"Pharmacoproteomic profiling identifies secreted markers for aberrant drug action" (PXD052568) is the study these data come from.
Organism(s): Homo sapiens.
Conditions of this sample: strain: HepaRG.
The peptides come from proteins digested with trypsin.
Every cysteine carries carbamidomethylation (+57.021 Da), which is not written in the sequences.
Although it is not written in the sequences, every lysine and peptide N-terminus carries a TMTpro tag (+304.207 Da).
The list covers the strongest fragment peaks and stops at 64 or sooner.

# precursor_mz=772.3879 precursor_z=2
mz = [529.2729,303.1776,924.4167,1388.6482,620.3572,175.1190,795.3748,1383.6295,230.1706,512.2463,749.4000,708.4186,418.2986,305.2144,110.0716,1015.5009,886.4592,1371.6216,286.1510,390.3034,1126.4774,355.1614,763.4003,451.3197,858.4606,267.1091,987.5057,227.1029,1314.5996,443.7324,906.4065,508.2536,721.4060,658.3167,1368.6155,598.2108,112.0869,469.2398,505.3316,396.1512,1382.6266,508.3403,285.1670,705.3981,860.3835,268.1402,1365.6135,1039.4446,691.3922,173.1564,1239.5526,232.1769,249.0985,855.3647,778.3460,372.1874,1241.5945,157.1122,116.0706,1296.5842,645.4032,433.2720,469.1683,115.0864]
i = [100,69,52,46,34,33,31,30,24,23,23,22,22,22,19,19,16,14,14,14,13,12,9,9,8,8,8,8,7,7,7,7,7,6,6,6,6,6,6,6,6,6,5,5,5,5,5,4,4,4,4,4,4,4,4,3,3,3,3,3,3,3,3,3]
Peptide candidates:
* LSDEHEPEQR	secure
Monoisotopic mass: 1542.7599 Da | Precursor error: +0.9 ppm | Explained intensity: 71% | Source protein: Lariat debranching enzyme (DBR1, Q9UK59) | Position in protein: 513-522 | Observed mass: 1542.761 Da | Order not shown by the fragments: P7-E8
Marked peaks:
- 110.07: imm. H
- 112.09: imm. R-NH3
- 175.12: y1
- 227.10: EP internal
- 249.10: EH-H2O internal
- 267.11: EH internal
- 285.17: y2-H2O
- 286.15: y2-NH3
- 303.18: y2
- 305.21: tag ion
- 355.16: PEQ internal
- 390.30: a1
- 396.15: EHE internal
- 418.30: b1
- 443.73: b5++
- 469.17: SDEH internal
- 505.33: b2
- 508.25: b6++
- 512.25: y4-NH3
- 529.27: y4
- 620.36: b3
- 658.32: y5
- 721.41: a4
- 749.40: b4
- 778.35: y6-NH3
- 795.37: y6
- 858.46: a5
- 886.46: b5
- 906.41: y7-H2O
- 924.42: y7
- 987.51: a6
- 1015.50: b6
- 1039.44: y8
- 1126.48: y9
- 1241.59: b8